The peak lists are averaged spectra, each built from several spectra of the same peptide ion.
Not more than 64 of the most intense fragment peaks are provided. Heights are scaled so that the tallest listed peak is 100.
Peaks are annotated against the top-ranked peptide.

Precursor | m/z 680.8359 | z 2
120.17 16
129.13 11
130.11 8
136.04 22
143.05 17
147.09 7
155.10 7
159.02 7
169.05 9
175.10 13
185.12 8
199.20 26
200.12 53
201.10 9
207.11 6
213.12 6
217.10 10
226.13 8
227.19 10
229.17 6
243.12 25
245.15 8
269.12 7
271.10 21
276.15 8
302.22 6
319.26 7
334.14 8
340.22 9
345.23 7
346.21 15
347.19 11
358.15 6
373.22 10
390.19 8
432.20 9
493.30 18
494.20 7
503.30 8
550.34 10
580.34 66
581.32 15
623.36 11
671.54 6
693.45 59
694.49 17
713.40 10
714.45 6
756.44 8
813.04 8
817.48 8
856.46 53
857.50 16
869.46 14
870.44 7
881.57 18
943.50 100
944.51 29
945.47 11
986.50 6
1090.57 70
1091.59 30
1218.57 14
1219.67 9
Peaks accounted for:
m/z 175.10: y1 +R
m/z 346.21: y4 +GGG
m/z 493.30: y5 +F
m/z 580.34: y6 +S
m/z 693.45: y7 +I
m/z 856.46: y8 +Y
m/z 943.50: y9 +S
m/z 1090.57: y10 +F
m/z 1218.57: y12 +GA
m/z 143.05: b2 +AA
m/z 200.12: b3 +G
m/z 271.10: b4 +A
m/z 243.12: a4
m/z 390.19: a5
m/z 120.17: Imm-F
m/z 136.04: Imm-Y
m/z 494.20: y5 isotope
m/z 694.49: y7 isotope
m/z 857.50: y8 isotope
m/z 944.51: y9 isotope
m/z 1091.59: y10 isotope
m/z 1219.67: y12 isotope
First choice: AAGAFSYISFGGGR 99%
Modifications: none
Intensity explained: 64%
Cleavages seen: 10 of 13

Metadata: The sample was prepared from Zea mays. Peptide fragmentation: HCD. Expect fragment mass errors of up to 0.5 m/z.